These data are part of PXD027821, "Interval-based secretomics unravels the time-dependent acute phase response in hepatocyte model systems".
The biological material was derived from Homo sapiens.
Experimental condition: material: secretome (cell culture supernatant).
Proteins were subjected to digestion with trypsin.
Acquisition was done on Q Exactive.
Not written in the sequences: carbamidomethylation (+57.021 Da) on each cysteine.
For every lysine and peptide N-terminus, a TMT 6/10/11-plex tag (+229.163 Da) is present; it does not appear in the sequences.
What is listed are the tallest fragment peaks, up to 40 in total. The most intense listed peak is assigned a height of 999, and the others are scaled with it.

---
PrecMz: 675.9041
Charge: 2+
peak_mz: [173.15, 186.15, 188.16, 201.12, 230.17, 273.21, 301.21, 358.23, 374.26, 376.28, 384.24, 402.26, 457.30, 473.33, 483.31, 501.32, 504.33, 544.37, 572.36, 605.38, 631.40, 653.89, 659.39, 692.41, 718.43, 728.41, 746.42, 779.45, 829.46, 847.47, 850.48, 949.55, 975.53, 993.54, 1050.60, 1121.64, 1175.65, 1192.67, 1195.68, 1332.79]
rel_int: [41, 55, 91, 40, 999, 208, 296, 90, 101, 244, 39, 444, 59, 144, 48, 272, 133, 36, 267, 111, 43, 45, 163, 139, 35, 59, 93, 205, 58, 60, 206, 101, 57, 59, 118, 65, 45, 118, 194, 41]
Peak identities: {"376.28": "y1", "504.33": "y2", "605.38": "y3", "692.41": "y4", "779.45": "y5", "850.48": "y6", "949.55": "y7", "1050.60": "y8", "301.21": "b1", "402.26": "b2", "501.32": "b3", "572.36": "b4", "659.39": "b5", "746.42": "b6", "847.47": "b7", "975.53": "b8", "384.24": "b2-H2O", "483.31": "b3-H2O", "728.41": "b6-H2O", "829.46": "b7-H2O", "273.21": "a1", "374.26": "a2", "473.33": "a3", "544.37": "a4", "631.40": "a5", "718.43": "a6", "201.12": "TV internal", "230.17": "intact tag"}
Matches:
  ATVASSTQK (confidence 0.99)
Molecular formula: C52[13C]8H105N13[15N]2O19
Monoisotopic mass: 1349.7920 Da
Bonds covered: 8 of 8
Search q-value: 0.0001
Organism: Homo sapiens
Order not shown by the fragments: none